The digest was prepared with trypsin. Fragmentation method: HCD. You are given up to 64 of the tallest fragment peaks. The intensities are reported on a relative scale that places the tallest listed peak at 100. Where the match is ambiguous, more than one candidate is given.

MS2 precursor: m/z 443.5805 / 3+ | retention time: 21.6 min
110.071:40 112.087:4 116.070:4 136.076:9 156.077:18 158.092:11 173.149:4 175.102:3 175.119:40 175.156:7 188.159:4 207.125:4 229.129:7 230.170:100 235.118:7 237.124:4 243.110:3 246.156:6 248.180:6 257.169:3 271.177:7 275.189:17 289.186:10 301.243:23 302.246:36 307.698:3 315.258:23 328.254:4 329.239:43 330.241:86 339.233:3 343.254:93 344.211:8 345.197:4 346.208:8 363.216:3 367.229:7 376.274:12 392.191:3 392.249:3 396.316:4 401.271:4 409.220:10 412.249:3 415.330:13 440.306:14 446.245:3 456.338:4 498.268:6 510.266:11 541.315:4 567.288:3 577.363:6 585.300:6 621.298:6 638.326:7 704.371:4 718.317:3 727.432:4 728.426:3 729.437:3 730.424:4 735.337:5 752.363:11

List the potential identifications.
{"[TMT6plex]-IPHNQTYAR": 0.99}

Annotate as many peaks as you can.
230.170 is intact tag | 343.254 is b1 | 175.119 is y1 | 110.071 is imm H | 315.258 is a1 | 440.306 is b2 | 158.092 is y1-NH3 | 752.363 is y6 | 510.266 is y4 | 409.220 is y3 | 289.186 is b3++ | 136.076 is imm Y | 346.208 is b4++ | 638.326 is y5 | 229.129 is y2-NH3 | 246.156 is y2 | 621.298 is y5-NH3 | 577.363 is b3 | 735.337 is y6-NH3 | 112.087 is imm R-NH3 | 392.191 is y3-NH3

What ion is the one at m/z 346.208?
You are looking at b4++ at m/z 346.208, which corresponds to the first 4 residues (IPHN), charge 2+.

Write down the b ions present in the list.
b1, b2, b3 and b4.